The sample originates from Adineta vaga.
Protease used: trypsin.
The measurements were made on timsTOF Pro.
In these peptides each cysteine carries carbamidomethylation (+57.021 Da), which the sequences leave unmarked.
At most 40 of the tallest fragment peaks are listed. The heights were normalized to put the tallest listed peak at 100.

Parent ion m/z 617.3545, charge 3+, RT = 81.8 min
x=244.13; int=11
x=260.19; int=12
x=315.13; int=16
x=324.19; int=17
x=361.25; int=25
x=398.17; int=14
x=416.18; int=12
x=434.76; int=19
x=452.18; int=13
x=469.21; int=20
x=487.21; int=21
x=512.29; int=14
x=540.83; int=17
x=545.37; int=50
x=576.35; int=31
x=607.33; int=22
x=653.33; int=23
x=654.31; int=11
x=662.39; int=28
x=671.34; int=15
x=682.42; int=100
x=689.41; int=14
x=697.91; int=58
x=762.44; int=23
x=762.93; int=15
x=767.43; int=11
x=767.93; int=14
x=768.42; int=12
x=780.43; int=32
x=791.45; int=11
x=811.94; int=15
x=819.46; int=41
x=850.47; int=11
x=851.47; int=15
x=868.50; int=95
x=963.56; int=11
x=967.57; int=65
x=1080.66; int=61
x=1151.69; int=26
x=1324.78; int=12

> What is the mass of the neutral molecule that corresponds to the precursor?
In daltons, 1849.042, from (m/z − 1.00728) × 3.

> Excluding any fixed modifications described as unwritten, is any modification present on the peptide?
The answer is no.

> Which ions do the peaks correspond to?
y2 at 260.19 | y3 at 361.25 | y5 at 545.37 | y6 at 682.42 | y7 at 868.50 | y7^2 at 434.76 | y8 at 967.57 | y9 at 1080.66 | y9^2 at 540.83 | y10 at 1151.69 | y10^2 at 576.35 | y12^2 at 662.39 | y13^2 at 697.91 | y14^2 at 762.44 | y15^2 at 819.46 | y7-NH3 at 851.47 | y13-NH3^2 at 689.41 | internal-ATA at 244.13 | internal-NEA at 315.13 | internal-NEAT at 416.18

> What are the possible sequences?
VLNEATAALVWHAITLK
Confidence in the match: 0.99
Lower-ranked matches: n/a

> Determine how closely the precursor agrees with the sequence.
The calculated value is m/z 617.3560, and the resulting error is -2.4 ppm.

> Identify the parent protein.
C-terminal-binding protein 2 (XAT740_LOCUS46184, A0A815ZPI8, Adineta ricciae), residues 78 to 94 (not unique: other genes encoding it, 11).

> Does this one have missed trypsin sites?
None present.